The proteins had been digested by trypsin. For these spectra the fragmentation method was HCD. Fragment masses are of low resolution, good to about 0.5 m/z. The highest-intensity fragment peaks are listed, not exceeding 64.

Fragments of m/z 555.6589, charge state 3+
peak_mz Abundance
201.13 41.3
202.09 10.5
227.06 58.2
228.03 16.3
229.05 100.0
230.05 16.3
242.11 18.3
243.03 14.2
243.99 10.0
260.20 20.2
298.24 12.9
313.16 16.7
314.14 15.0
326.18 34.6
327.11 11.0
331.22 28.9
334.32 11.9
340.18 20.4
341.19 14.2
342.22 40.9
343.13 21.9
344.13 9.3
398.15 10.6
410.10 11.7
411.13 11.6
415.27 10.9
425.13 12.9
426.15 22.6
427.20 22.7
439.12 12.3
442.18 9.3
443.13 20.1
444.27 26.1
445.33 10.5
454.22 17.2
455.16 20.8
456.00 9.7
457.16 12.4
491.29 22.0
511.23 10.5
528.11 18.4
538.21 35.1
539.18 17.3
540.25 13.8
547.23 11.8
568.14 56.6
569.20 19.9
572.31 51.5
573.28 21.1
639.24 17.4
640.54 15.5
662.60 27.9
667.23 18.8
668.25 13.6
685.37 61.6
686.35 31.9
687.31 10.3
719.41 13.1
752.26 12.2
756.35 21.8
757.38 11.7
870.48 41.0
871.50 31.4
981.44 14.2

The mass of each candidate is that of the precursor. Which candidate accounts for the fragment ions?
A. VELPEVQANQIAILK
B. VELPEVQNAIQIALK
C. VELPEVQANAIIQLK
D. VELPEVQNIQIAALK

Pick B, VELPEVQNAIQIALK. The counts of b and y ions that match are 12 for A, 15 for B, 11 for C and 12 for D.

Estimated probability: 99%
Ion assignments: 201.13: a2, 229.05: b2, 242.11: y2-H2O, 260.20: y2, 313.16: y3-H2O, 331.22: y3, 342.22: b3, 398.15: b7++, 439.12: b4, 444.27: y4, 445.33: y4 isotope, 455.16: b8++, 538.21: b10-H2O++, 547.23: b10++, 568.14: b5, 569.20: b5 isotope, 572.31: y5, 573.28: y5 isotope, 662.60: y12++, 667.23: b6, 685.37: y6, 686.35: y6 isotope, 719.41: y13++, 756.35: y7, 757.38: y7 isotope, 870.48: y8